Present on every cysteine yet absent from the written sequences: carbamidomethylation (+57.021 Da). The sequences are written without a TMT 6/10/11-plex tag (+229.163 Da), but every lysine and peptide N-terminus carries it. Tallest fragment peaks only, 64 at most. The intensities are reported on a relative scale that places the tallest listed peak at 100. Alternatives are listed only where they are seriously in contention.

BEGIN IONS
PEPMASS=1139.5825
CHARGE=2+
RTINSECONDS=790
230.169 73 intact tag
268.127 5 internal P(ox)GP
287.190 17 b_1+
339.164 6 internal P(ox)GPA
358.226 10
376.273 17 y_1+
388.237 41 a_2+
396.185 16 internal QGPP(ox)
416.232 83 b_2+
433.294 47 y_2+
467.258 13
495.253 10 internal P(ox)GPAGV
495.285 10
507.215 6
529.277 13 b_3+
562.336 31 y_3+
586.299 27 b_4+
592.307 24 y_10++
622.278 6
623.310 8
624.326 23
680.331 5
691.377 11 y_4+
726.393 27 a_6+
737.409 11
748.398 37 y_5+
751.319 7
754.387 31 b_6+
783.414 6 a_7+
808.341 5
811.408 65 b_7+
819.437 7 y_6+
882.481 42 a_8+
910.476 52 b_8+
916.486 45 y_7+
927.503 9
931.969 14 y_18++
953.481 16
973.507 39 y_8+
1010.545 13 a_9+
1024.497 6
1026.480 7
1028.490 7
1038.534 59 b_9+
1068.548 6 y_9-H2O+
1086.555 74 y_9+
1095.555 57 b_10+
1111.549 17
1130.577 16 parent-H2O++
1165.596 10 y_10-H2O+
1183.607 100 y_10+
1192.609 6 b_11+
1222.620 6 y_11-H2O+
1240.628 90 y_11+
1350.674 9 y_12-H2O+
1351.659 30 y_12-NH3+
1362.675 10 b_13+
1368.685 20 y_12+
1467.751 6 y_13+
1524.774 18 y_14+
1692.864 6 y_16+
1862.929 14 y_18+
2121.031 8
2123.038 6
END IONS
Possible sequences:
* GEP(ox)GPAGVQGPP(ox)GPAGEEGK (good, 90%)
Modified residues: oxidation on P3 and oxidation on P12; Chemical formula: C92[13C]8H158N24[15N]2O34; Calculated monoisotopic mass: 2277.1643 Da; Bond coverage: 18 of 19

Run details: Enzymatic digestion was performed using trypsin. Fragmentation type: HCD.